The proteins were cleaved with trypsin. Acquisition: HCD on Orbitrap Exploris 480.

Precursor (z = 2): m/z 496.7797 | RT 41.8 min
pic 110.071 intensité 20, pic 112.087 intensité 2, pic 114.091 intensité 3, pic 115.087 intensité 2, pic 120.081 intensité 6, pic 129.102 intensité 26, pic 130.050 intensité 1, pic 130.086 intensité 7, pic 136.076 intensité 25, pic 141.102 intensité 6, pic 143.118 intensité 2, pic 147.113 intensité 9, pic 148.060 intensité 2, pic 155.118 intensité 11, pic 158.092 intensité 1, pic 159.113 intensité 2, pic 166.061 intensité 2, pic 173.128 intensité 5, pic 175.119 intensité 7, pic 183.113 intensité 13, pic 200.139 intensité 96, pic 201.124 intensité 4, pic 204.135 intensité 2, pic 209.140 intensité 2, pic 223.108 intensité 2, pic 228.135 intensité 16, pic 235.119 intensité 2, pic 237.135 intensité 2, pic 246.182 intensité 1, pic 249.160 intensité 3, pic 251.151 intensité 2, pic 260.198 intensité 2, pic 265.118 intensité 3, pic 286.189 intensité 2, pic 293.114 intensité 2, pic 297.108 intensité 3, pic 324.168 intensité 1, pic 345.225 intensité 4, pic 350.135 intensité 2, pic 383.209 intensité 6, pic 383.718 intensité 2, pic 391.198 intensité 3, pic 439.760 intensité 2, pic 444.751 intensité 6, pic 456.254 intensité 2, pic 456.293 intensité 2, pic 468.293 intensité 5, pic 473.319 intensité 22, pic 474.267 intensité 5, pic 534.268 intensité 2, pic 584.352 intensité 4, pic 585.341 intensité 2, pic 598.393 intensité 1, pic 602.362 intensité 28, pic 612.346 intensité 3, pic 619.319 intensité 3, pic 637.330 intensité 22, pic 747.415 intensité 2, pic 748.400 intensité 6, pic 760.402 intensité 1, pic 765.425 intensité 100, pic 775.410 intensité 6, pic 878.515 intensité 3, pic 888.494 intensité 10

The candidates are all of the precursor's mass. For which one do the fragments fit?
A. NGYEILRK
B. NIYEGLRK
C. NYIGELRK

Option B, NIYEGLRK. The number of matched b and y ions is 3 for A, 8 for B and 5 for C.

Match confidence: confident
Annotation:
- Imm-R-NH3, 112.087
- y1-H2O, 129.102
- y1-NH3, 130.086
- Imm-Y, 136.076
- y1, 147.113
- a2, 200.139
- b2, 228.135
- internal YE-CO, 265.118
- y2-NH3, 286.189
- internal YE, 293.114
- internal YEG, 350.135
- b3, 391.198
- y7²⁺, 439.760
- internal EGLR, 456.254
- y4-NH3, 456.293
- y4, 473.319
- y5-H2O, 584.352
- y5-NH3, 585.341
- y5, 602.362
- y6-H2O, 747.415
- y6-NH3, 748.400
- y6, 765.425
- y7, 878.515